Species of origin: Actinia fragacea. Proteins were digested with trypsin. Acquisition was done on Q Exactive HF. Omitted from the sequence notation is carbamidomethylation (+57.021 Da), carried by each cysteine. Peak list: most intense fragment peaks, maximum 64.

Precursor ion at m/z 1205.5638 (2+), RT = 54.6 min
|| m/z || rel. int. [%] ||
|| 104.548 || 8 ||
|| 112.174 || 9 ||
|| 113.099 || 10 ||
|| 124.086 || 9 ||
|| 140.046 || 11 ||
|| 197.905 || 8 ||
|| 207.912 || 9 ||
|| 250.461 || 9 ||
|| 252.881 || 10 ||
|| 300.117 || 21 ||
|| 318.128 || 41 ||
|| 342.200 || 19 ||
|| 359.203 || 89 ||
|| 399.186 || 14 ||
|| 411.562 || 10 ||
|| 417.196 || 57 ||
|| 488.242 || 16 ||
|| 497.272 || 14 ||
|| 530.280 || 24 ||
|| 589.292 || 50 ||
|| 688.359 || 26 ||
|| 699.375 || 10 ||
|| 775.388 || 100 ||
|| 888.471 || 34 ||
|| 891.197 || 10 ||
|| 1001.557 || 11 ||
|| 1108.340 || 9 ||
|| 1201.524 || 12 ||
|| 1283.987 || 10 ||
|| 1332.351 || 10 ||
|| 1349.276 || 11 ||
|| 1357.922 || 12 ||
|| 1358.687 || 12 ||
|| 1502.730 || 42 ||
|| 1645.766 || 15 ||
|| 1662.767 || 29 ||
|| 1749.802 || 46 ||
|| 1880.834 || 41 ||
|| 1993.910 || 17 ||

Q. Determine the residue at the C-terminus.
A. Arginine, symbol R.

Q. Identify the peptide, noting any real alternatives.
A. {"STEVIMSCGSDNQLISVTEPSR": "99%"}

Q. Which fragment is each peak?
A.
m/z 300.117: b3-H2O
m/z 318.128: b3
m/z 342.200: int(EVI)
m/z 359.203: y3
m/z 399.186: b4-H2O
m/z 417.196: b4
m/z 488.242: y4
m/z 530.280: b5
m/z 589.292: y5
m/z 688.359: y6
m/z 775.388: y7
m/z 888.471: y8
m/z 1001.557: y9
m/z 1358.687: y12
m/z 1502.730: y14
m/z 1662.767: y15
m/z 1749.802: y16
m/z 1880.834: y17
m/z 1993.910: y18